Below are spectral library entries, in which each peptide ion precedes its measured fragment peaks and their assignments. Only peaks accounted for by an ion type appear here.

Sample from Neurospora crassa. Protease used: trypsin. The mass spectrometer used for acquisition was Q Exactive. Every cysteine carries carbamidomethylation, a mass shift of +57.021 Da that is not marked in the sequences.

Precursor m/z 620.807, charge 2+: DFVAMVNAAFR
104.054/93 [Imm-M]
120.081/484 [Imm-F]
143.118/61 [int VA-CO]
158.092/50 [y1-NH3]
171.113/57 [int VA]
175.119/212 [y1]
219.113/54 [int AF]
235.108/999 [a2]
257.127/69 [int NAA]
263.103/637 [b2]
305.161/68 [y2-NH3]
322.189/48 [y2]
362.172/222 [b3]
393.224/46 [y3]
433.207/55 [b4]
464.262/53 [y4]
561.281/52 [y5-NH3]
578.305/240 [y5]
677.374/284 [y6]
808.414/314 [y7]
879.452/620 [y8]
978.518/124 [y9]
Assignment confidence: confident

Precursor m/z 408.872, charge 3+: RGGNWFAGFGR
112.087/38 [Imm-R-NH3]
120.081/999 [Imm-F]
158.093/77 [y1-NH3]
159.092/213 [Imm-W]
175.119/127 [y1]
215.117/78 [y2-NH3]
232.140/46 [y2]
277.627/44 [b5-NH3++]
357.199/49 [a4]
379.208/40 [y3]
385.194/248 [b4]
436.231/281 [y4]
507.268/417 [y5]
543.280/406 [a5]
571.274/235 [b5]
654.333/39 [y6]
Assignment confidence: confident

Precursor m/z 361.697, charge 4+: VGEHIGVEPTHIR
102.056/271 [Imm-E]
110.072/999 [Imm-H]
129.103/631 [a2]
157.098/107 [b2]
171.113/91 [int IG]
175.119/423 [y1]
213.136/139 [y3++]
223.156/203 [int HI-CO]
251.151/138 [int HI]
288.204/247 [y2]
306.121/185 [int GEH-H2O]
312.185/180 [y5++]
324.131/366 [int GEH]
367.701/137 [y6-H2O++]
408.236/78 [y3-NH3]
425.262/340 [y3]
437.214/83 [int GEHI]
526.311/247 [y4]
536.288/104 [b5]
565.312/79 [a6]
593.305/156 [b6]
605.357/79 [y5-H2O]
623.364/609 [y5]
734.391/91 [y6-H2O]
752.406/90 [y6]
908.497/74 [y8]
Assignment confidence: confident

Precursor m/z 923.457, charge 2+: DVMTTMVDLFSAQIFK
101.071/131 [Imm-Q]
104.053/674 [Imm-M]
120.081/999 [Imm-F]
129.103/654 [y1-H2O]
130.086/165 [y1-NH3]
147.113/544 [y1]
187.108/676 [a2]
201.123/173 [int DL-CO]
215.085/104 [int MT-H2O]
215.103/787 [b2]
229.118/180 [int DL]
233.096/189 [int MT]
287.137/119 [int SAQ]
294.181/320 [y2]
346.142/352 [b3]
400.221/107 [int SAQI]
530.229/155 [b5-H2O]
693.392/166 [y6]
840.465/117 [y7]
1068.572/148 [y9]
1167.625/155 [y10]
Assignment confidence: confident